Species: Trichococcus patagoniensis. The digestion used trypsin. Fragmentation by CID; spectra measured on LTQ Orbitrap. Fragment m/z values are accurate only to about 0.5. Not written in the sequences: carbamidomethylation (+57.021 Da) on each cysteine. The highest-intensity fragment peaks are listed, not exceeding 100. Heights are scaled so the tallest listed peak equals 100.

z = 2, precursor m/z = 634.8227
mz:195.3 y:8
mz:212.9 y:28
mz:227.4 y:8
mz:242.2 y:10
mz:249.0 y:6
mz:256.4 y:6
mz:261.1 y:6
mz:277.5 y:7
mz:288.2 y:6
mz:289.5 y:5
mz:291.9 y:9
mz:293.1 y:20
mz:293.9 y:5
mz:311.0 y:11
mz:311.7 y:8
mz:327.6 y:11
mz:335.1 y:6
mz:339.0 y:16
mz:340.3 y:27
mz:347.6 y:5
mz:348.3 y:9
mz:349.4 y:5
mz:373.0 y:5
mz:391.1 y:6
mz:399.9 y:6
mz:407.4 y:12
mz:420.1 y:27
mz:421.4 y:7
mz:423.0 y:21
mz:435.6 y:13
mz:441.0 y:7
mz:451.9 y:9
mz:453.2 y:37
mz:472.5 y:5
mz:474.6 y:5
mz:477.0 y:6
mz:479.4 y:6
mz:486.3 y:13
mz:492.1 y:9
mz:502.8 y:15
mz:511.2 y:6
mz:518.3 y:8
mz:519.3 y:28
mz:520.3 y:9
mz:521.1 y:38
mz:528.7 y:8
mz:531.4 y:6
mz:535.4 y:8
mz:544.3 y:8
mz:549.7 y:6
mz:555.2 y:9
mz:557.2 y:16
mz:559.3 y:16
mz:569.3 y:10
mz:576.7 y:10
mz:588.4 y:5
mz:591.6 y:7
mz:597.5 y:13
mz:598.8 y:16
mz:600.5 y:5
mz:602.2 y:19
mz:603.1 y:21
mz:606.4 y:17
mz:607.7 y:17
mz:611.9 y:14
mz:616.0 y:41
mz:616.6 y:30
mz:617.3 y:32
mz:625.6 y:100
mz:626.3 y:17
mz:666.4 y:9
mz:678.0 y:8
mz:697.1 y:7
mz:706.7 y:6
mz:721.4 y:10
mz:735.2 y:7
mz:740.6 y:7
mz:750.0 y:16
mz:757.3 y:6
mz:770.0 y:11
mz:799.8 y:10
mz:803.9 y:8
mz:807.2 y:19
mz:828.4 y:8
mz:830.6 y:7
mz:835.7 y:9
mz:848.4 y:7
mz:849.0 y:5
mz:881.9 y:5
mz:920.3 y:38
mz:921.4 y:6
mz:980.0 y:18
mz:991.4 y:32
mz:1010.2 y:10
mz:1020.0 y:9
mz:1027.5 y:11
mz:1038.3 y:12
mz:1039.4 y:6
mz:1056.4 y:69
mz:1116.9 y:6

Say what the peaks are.
420.1 [y3], 519.3 [y4], 666.4 [y5], 1056.4 [y9], 528.7 [y9 2+], 212.9 [b2], 603.1 [b6], 1038.3 [y9-H2O], 625.6 [precursor-H2O 2+], 520.3 [y4 isotope]

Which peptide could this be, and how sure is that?
IVSSSEFVMNR
Confidence: 98%

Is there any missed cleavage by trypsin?
No.

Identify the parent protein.
Amino acid ABC transporter ATP-binding protein (PAAT family) (C8U37_101160, A0A2T5IR73), residues 216 to 226.

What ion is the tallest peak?
m/z 625.6 = precursor-H2O 2+; the whole peptide after loss of water.